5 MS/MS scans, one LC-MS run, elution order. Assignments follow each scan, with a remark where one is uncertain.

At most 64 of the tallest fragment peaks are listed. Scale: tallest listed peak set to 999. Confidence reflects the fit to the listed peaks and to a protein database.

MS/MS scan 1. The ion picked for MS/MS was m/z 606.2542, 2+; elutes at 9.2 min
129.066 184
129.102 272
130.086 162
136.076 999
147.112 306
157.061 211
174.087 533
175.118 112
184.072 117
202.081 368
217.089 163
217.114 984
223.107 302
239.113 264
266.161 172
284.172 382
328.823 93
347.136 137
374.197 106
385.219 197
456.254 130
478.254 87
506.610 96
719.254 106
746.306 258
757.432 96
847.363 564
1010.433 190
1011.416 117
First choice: NSYTC[+58.0055]EATHK (high)
Interpreted peaks:
y1 +K 147.112
y2 +H 284.172
y3 +T 385.219
y4 +A 456.254
y6 +C[+58.0055]E 746.306
y7 +T 847.363
y8 +Y 1010.433
b2 +NS 202.081
y1-H2O 129.102
y1-NH3 130.086
y2-H2O 266.161
b2-H2O 184.072
b3-H2O 347.136
a2 174.087
TH internal 239.113
Y immonium 136.076

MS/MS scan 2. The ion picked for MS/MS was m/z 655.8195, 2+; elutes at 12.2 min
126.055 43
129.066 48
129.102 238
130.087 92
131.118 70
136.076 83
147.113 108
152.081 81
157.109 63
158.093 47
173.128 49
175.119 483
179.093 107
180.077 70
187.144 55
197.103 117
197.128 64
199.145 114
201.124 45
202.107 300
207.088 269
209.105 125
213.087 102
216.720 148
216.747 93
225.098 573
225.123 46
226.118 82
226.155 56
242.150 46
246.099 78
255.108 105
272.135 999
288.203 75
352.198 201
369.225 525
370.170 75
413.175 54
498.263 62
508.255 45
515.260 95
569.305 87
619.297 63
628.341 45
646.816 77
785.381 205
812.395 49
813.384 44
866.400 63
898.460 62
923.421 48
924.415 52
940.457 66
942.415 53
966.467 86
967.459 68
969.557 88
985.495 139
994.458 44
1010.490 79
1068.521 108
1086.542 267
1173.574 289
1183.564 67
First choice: HSTSISEAEPPR (very high)
Error: -1.4 ppm | Stretches of unproven order: S6-E7
Interpreted peaks:
y1 +R 175.119
y3 +PP 369.225
y4 +E 498.263
y5 +A 569.305
y7 +SE 785.381
y8 +I 898.460
y9 +S 985.495
y10 +T 1086.542
y11 +S 1173.574
b2 +HS 225.098
b4 +TS 413.175
b9 942.415
y1-H2O 157.109
y1-NH3 158.093
y3-NH3 352.198
b2-H2O 207.088
b5-H2O 508.255
a2 197.103
prec-H2O++ 646.816
SI-CO internal 173.128
SI internal 201.124

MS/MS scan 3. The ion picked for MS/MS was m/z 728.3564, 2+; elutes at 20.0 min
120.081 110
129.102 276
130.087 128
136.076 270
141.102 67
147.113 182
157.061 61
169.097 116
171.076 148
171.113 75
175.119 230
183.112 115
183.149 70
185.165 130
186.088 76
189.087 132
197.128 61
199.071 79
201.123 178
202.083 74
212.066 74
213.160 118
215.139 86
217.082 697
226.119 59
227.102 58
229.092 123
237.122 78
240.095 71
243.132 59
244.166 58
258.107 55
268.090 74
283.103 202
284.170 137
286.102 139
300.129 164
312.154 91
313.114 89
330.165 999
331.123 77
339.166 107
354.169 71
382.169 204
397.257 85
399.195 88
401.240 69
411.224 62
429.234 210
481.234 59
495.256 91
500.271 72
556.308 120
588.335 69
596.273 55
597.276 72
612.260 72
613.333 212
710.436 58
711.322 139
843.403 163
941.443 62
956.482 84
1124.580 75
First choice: ESNPALGIDC[+58.0055]LHK via the M+1 peak (high)
Interpreted peaks:
y1 +K 147.113
y2 +H 284.170
y3 +L 397.257
y7 843.403
y8 +L 956.482
y10 +PA 1124.580
b2 +ES 217.082
b3 +N 331.123
y1-H2O 129.102
y1-NH3 130.087
b2-H2O 199.071
b3-H2O 313.114
a2 189.087

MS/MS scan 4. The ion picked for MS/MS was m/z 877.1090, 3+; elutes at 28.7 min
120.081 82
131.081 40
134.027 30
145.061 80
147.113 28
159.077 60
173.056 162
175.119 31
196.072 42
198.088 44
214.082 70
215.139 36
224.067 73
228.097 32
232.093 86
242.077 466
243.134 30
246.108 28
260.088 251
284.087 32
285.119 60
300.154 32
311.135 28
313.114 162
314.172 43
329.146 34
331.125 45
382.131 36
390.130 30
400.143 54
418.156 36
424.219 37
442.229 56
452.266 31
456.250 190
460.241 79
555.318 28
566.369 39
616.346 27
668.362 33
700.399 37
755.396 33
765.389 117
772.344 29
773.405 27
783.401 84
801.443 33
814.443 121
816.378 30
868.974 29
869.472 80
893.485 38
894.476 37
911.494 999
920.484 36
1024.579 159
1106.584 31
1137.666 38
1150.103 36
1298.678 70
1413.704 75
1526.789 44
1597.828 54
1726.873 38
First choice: DGSASGTTLLEALDC[+58.0055]ILPPTRPTDK (high)
Interpreted peaks:
y1 +K 147.113
y4 +PTD 460.241
y5 +R 616.346
y7 +PT 814.443
y8 +P 911.494
y8++ 456.250
y9 +L 1024.579
y10 +I 1137.666
y11 +C[+58.0055] 1298.678
y12 +D 1413.704
y13 +L 1526.789
y14 +A 1597.828
y15 +E 1726.873
y16++ +L 920.484
y20++ 1106.584
y21++ +S 1150.103
b2 +DG 173.056
b3 +S 260.088
b4 +A 331.125
b5 +S 418.156
y4-H2O 442.229
y8-H2O 893.485
y8-NH3 894.476
b3-H2O 242.077
b4-H2O 313.114
b5-H2O 400.143
b9-H2O 772.344
a2 145.061
a3 232.093
SA-CO internal 131.081
SA internal 159.077
TL internal 215.139
SAS-H2O internal 228.097
LE internal 243.134
SAS internal 246.108
ALD internal 300.154
LEA internal 314.172

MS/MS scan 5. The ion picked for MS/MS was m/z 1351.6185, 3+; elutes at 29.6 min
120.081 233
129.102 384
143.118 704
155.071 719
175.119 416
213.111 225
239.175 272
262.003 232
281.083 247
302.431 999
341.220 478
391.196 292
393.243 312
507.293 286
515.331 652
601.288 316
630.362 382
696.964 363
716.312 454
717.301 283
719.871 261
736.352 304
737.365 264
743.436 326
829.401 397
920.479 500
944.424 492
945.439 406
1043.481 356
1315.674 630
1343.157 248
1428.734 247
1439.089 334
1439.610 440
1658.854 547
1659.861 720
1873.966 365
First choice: GILGYTEDQVVSC[+58.0055]DFNSNSHSSTFDAGAGIALNDNFVK via the M+2 peak (low); or GILGYTEDQVVSC[+58.0055]DFNSN[+0.9840]SHSSTFDAGAGIALNDNFVK via the M+1 peak (very low); or GILGYTEDQVVSC[+58.0055]DFN[+0.9840]SNSHSSTFDAGAGIALNDNFVK via the M+1 peak (very low)
The 1 Da shift has two readings: isotope or deamidation.
Interpreted peaks, taking the likeliest candidate:
y3 +FVK 393.243
y4 +N 507.293
y6 +ND 736.352
y8 +AL 920.479
b4 341.220
y1-H2O 129.102
a2 143.118
F immonium 120.081

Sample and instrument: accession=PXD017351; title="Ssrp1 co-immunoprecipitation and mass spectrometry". The sample was prepared from Mus musculus. Anti-HA magnetic bead immunoprecipitation from cell lysates, SDS elution, SDS-PAGE, digestion and labelling; EASY-nLC 1200 coupled to Q Exactive HF-X; searched with Proteome Discoverer 2.2. Conditions of this sample: strain: E14 embryonic stem cells; material: cells; treatment: control: 3HA tag only (empty pCAG-3HA); extract: anti-HA immunoprecipitation. Proteolytic enzyme: trypsin. Spectra were acquired by HCD fragmentation.